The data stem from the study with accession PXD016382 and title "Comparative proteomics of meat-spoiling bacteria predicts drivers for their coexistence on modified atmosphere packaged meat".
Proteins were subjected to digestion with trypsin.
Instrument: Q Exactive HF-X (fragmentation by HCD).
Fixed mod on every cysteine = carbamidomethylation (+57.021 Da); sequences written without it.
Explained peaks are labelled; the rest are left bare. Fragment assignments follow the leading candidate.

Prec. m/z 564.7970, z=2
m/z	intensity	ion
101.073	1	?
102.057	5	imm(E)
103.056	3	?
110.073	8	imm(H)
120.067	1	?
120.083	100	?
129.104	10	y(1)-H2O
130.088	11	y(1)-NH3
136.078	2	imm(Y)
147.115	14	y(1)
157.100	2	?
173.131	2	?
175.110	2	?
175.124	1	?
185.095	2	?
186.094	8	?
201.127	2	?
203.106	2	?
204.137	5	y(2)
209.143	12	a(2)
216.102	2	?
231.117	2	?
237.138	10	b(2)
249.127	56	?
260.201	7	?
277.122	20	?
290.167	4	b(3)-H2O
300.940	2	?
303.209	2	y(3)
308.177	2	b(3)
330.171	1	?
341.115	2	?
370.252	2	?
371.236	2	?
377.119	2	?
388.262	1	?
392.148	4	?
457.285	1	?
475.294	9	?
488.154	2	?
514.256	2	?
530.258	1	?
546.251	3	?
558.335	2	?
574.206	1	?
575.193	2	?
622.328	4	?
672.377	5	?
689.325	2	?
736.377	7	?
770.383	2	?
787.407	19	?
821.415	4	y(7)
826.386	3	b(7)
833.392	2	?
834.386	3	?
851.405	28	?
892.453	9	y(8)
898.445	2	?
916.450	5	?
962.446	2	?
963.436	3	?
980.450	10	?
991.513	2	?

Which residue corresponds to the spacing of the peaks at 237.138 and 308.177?
Gap: 71.039 | Match: alanine (A) | Residue mass: 71.037

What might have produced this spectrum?
HVAPEYEVGK
Match probability: 99%